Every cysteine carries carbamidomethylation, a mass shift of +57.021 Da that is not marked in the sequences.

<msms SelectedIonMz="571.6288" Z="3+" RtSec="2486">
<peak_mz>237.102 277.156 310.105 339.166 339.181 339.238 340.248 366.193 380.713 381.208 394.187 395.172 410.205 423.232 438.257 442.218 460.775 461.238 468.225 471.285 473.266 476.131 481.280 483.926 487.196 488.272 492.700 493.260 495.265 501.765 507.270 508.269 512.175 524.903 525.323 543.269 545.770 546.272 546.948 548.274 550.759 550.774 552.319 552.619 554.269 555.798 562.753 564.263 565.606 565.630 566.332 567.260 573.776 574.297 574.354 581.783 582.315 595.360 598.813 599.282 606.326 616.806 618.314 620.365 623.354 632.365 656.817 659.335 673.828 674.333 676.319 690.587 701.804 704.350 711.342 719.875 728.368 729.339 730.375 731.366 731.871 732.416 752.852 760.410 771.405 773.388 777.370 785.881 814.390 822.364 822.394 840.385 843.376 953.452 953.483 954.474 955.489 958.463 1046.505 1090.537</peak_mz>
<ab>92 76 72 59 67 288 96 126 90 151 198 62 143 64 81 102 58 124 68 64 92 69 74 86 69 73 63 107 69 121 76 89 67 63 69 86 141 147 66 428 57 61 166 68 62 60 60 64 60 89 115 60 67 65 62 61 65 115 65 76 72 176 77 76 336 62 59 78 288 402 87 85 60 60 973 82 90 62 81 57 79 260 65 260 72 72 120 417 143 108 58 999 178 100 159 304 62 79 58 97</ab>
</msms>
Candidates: {"GIT(-h2o)INAAHIEYSTANR": "85%"}
Modifications: dehydration on T3; Elemental formula: C74H117N23O24; Error: +0.2 ppm; Bond coverage: 10 of 15; Observed mass: 1711.865 Da
Annotation: 380.713: b8^2; 394.187: int. NAAH; 461.238: y4; 468.225: y8-H2O^2; 481.280: b5; 493.260: b10-NH3^2; 501.765: b10^2; 545.770: y9^2; 546.272: y9^2 M+1; 548.274: y5; 552.319: b6; 565.630: precursor-H2O^3; 574.297: b11-H2O^2; 595.360: a7; 606.326: b7-NH3; 616.806: y11^2; 618.314: b12-NH3^2; 623.354: b7; 673.828: y12^2; 674.333: y12^2 M+1; 704.350: b14-NH3^2; 711.342: y6; 730.375: y13^2; 732.416: a8; 760.410: b8; 822.364: y7-H2O; 840.385: y7; 953.483: y8; 1090.537: y9

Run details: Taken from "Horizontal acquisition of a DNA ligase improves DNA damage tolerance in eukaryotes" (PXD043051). The sample material stems from Adineta vaga. Sample details: material: whole animal soluble protein extract. The sample was digested using trypsin. The spectra were recorded on timsTOF Pro.